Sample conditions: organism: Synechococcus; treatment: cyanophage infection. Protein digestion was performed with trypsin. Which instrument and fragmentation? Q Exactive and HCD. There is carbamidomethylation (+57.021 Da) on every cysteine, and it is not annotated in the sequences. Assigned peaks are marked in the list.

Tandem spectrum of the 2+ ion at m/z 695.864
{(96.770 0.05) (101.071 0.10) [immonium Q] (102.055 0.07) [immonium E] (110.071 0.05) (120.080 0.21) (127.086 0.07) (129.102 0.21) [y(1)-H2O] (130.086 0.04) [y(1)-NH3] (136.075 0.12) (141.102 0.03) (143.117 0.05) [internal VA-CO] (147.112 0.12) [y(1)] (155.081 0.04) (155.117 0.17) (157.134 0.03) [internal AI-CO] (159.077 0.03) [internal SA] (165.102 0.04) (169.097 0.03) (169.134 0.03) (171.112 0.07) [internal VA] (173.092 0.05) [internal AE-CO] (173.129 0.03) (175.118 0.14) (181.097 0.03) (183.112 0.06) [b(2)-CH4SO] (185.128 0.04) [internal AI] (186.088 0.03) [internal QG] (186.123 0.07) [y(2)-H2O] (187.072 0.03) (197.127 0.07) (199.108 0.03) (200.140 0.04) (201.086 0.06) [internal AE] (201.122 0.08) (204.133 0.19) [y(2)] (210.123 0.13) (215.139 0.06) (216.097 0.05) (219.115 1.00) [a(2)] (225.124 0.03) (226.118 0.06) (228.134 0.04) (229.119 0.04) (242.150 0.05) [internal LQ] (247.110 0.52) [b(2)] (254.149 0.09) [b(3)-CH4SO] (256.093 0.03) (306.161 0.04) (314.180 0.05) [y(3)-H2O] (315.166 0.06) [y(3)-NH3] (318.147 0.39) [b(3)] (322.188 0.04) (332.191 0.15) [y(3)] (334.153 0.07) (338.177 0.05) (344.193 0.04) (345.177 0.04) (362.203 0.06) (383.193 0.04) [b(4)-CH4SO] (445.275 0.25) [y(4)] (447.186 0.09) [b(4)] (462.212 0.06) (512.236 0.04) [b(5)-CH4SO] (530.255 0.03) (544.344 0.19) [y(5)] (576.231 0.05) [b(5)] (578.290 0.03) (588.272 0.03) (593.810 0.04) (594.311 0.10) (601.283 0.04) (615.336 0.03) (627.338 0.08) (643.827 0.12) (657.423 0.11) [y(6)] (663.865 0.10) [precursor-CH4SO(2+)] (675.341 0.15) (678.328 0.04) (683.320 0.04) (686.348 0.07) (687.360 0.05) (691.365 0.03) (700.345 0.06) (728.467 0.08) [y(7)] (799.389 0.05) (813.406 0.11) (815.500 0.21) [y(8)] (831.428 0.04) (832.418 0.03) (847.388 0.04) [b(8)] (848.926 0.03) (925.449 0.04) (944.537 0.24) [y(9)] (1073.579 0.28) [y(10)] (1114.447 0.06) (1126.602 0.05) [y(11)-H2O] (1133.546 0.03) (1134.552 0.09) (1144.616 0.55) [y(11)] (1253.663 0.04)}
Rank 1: M[Oxidation]VAEESAIVLQGK
Posterior probability: 99%
Not ruled out: none found
Elemental formula: C59H103N15O21S; Intensity explained: 62%; Bond coverage: 11 of 12; Termini: one end was not made by the enzyme